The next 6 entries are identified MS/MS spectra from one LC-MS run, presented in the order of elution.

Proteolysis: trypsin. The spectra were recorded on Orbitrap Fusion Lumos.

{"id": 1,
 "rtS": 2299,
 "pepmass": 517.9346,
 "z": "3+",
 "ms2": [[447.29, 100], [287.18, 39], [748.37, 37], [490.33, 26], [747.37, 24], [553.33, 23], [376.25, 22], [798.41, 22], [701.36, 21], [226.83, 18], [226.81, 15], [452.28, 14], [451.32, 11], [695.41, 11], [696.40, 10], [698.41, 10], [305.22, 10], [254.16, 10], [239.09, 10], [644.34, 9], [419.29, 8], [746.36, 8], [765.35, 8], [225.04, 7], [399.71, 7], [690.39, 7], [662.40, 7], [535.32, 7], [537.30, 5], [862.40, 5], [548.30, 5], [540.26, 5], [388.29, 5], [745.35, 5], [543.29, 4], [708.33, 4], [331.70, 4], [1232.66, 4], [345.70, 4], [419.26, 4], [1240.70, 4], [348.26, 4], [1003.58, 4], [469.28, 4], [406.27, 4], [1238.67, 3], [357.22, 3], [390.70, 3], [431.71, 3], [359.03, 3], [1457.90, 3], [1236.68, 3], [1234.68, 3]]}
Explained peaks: y6 = 708.33, y7 = 765.35, y8 = 862.40, y8++ = 431.71, b1 = 452.28, b2 = 553.33, b3 = 690.39, b3++ = 345.70, y3-CH4SO = 357.22, y5-CH4SO = 543.29, y6-CH4SO = 644.34, y7-CH4SO = 701.36, y8-CH4SO = 798.41, y8-CH4SO++ = 399.71, b2-H2O = 535.32, a3 = 662.40, intact tag = 305.22
Potential peptides:
* [+304.2071]-FTHPGTGEVM[+15.9949]R	90%
Precursor error: -1.1 ppm | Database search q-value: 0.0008

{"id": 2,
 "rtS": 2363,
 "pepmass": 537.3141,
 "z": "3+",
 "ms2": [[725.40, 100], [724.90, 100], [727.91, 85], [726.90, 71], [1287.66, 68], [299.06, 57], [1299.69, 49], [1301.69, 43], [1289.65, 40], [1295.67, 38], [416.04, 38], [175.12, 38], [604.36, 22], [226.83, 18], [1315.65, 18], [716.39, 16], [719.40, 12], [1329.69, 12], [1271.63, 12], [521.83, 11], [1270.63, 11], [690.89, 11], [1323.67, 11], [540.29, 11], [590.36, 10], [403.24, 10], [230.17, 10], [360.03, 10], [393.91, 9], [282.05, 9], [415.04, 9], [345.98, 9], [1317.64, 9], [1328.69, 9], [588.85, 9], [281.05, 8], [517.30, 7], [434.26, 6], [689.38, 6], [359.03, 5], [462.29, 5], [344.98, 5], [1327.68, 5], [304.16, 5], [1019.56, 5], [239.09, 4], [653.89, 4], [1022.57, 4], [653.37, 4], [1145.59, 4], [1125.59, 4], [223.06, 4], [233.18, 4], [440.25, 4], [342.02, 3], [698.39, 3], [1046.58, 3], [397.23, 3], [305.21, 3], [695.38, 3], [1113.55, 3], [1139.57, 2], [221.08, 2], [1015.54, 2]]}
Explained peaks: y1 = 175.12, y2 = 304.16, y4 = 540.29, y7++ = 588.85, b1 = 434.26, b3++ = 462.29, b5++ = 604.36, b6++ = 653.89, intact tag = 305.21
Potential peptides:
* [+304.2071]-EK[+304.2071]GFHVER	90%
Precursor error: -1.8 ppm | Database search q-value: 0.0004

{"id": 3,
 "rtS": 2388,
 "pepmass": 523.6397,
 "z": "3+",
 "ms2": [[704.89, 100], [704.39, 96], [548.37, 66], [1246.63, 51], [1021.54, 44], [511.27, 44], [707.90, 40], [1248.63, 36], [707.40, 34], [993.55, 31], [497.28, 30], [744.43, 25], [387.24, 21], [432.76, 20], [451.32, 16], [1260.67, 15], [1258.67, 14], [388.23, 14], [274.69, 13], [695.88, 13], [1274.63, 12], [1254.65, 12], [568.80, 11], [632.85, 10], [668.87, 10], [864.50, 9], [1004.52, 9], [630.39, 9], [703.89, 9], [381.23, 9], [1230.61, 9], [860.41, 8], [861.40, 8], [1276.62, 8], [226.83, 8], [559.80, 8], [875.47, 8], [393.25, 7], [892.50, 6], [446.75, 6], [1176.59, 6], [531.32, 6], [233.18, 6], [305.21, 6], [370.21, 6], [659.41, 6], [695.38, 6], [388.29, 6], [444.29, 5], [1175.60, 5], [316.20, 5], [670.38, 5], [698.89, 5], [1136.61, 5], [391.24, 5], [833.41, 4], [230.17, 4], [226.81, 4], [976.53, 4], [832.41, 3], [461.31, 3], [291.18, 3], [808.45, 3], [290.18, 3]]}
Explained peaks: y1 = 451.32, y2 = 548.37, y2++ = 274.69, y4 = 808.45, b1 = 461.31, b4++ = 381.23, b5 = 892.50, b5++ = 446.75, b6 = 1021.54, b6++ = 511.27, b7++ = 559.80, y3-H2O = 659.41, b2-NH3 = 531.32, b3-NH3 = 630.39, b4-NH3 = 744.43, b5-NH3 = 875.47, b6-NH3 = 1004.52, a5 = 864.50, a6 = 993.55, intact tag = 305.21
Potential peptides:
* [+304.2071]-RSVNMEPK[+304.2071]	99%
Precursor error: -1.8 ppm | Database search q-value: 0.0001

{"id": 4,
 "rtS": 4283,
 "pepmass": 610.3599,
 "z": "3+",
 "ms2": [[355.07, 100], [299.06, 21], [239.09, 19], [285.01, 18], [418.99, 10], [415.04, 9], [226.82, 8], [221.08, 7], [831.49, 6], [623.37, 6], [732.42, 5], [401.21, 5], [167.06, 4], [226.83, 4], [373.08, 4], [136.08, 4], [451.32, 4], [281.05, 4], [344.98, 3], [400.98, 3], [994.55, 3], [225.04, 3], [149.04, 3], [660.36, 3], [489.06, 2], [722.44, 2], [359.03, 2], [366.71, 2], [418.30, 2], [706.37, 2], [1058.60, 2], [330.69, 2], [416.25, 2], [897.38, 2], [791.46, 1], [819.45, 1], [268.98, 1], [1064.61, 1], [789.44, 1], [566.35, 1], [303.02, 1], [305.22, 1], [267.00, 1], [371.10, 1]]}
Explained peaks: y1 = 451.32, y2 = 566.35, y3 = 623.37, y4 = 722.44, b1 = 418.30, b4 = 732.42, b5 = 831.49, b6 = 994.55, immonium Y = 136.08, intact tag = 305.22
Potential peptides:
* [+304.2071]-IEQGVYLVGDK[+304.2071]	90%
Precursor error: -0.7 ppm | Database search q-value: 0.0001

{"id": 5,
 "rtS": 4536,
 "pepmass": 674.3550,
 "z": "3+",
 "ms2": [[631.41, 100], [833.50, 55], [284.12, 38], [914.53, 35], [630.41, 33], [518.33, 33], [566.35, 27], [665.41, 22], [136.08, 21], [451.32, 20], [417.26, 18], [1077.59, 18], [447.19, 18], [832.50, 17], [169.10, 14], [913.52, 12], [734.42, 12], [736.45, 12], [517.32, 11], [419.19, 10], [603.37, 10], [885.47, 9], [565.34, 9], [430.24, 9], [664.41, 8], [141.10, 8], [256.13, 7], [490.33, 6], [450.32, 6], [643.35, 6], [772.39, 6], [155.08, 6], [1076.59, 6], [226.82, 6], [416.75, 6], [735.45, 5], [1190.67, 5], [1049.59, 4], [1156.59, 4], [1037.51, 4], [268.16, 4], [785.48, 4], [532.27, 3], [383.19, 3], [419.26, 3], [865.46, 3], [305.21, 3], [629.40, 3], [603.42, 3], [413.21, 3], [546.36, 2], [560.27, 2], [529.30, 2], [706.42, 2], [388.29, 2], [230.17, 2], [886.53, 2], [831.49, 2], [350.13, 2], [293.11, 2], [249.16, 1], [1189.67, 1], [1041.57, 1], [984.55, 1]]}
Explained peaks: y4 = 430.24, y5 = 529.30, y6 = 643.35, y7 = 772.39, y8 = 885.47, y9 = 984.55, y10 = 1041.57, y11 = 1156.59, b3 = 546.36, b5 = 734.42, b6 = 865.46, b8 = 1037.51, y4-NH3 = 413.21, a5 = 706.42, intact tag = 305.21
Potential peptides:
* [+304.2071]-AGLGMMDGVLENVPSAR	90%
Precursor error: +1.3 ppm | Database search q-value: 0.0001
Looks chimeric with: [+304.2071]-GGVIPGEYIPAVDK[+304.2071] (3+, m/z 675.06): b2 = 419.26, y1 = 451.32, b3 = 518.33, y2 = 566.35, b4 = 631.41, y3 = 665.41, y4 = 736.45, b6 = 785.48, y5 = 833.50, b7 = 914.53, b8 = 1077.59, b9 = 1190.67

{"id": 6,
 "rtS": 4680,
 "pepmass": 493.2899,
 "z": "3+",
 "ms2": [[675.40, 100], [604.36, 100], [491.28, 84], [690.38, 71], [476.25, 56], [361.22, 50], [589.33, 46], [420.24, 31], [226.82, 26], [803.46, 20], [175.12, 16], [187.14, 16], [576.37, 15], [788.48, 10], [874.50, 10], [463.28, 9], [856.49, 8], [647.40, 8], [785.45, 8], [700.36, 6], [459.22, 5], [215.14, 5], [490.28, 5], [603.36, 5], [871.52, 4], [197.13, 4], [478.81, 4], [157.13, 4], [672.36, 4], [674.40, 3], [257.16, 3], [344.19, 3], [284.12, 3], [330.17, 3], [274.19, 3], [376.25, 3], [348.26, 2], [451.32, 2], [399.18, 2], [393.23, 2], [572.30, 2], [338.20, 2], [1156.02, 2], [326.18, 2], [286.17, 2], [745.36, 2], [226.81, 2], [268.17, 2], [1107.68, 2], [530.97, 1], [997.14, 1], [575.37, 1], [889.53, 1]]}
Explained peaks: y1 = 175.12, y2 = 274.19, y3 = 361.22, y4 = 476.25, y5 = 589.33, y6 = 690.38, y7 = 803.46, y8 = 874.50, b1 = 420.24, b2 = 491.28, b3 = 604.36, b4 = 675.40, b5 = 788.48, b6 = 889.53, y2-NH3 = 257.16, y3-NH3 = 344.19, y4-NH3 = 459.22, y5-NH3 = 572.30, y6-H2O = 672.36, y7-H2O = 785.45, y7-H2O++ = 393.23, y8-H2O = 856.49, b6-H2O = 871.52, a2 = 463.28, a3 = 576.37, a4 = 647.40, internal LT-CO = 187.14, internal LT-H2O = 197.13, internal LT = 215.14, internal ALT-H2O = 268.17, internal ALT = 286.17, internal TLD = 330.17
Potential peptides:
* [+304.2071]-DALALTLDSVR	99%
Precursor error: +0.4 ppm | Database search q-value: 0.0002